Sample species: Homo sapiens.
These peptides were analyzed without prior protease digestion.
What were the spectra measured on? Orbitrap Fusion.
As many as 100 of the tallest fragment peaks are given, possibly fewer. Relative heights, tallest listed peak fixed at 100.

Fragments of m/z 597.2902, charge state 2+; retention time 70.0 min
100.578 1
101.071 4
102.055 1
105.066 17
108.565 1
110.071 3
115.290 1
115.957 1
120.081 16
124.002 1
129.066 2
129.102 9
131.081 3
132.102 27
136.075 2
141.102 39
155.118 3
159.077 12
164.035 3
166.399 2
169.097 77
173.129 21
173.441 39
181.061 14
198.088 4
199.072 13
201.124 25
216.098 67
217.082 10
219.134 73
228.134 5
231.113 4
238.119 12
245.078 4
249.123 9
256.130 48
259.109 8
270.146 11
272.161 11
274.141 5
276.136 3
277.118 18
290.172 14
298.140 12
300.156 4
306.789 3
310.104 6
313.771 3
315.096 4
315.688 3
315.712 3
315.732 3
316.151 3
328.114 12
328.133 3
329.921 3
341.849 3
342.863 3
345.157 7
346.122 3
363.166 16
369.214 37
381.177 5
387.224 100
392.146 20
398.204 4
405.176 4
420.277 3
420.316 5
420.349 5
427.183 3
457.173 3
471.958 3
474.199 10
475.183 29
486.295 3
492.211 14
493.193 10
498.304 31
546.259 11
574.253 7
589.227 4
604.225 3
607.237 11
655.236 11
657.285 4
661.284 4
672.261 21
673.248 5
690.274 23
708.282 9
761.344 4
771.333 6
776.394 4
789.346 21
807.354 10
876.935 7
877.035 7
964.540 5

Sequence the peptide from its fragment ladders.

The precursor at m/z 597.2902, charge 2+, has a neutral mass of 1192.566 Da.

y-ion ladder, read starting at the C-terminus, from H2O plus a proton (19.018):
y1 132.102: +113.084 = L/I
y2 219.134: +87.032 = S
y3 290.172: +71.038 = A
y4 387.224: +97.052 = P
y5 486.295: +99.071 = V
Last y ion to whole peptide (MH+): 707.28 = a stretch of undetermined residues

Here is the b series, read from the N-terminus and starting from a proton (1.007):
b2 216.098: +215.091 = possibly N + T, or Q + S
b3 363.166: +147.068 = F
b4 492.211: +129.045 = E
b5 607.237: +115.026 = D
b6 708.282: +101.045 = T
b7 807.354: +99.072 = V

That gives (215.091 Da)FEDTVPASL; these steps do not settle the rest. Read L as L or I.

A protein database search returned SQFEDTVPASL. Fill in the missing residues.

215.091 Da is SQ, whose residues add up to 215.091.
Peptide mass: 1192.561 Da (calculated).

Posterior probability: 99%
Peak assignments: y1 at 132.102, y2 at 219.134, y3 at 290.172, y4 at 387.224, y5 at 486.295, b2 at 216.098, b3 at 363.166, b4 at 492.211, b5 at 607.237, b6 at 708.282, b7 at 807.354, y2-H2O at 201.124, y3-H2O at 272.161, y4-H2O at 369.214, b2-H2O at 198.088, b2-NH3 at 199.072, b3-H2O at 345.157, b4-H2O at 474.199, b4-NH3 at 475.183, b5-H2O at 589.227, b6-H2O at 690.274, b7-H2O at 789.346, internal-AS-CO at 131.081, internal-PA-CO at 141.102, internal-AS at 159.077, internal-PA at 169.097, internal-DT at 217.082, internal-PAS-H2O at 238.119, internal-ED at 245.078, internal-FE-CO at 249.123, internal-PAS at 256.130, internal-FE-H2O at 259.109, internal-QF at 276.136, internal-FE at 277.118, internal-DTV-H2O at 298.140, internal-DTV at 316.151, internal-EDT-H2O at 328.114, internal-EDT at 346.122, internal-FED at 392.146, internal-QFE at 405.176, internal-FEDT at 493.193, immonium Q at 101.071, immonium E at 102.055, immonium F at 120.081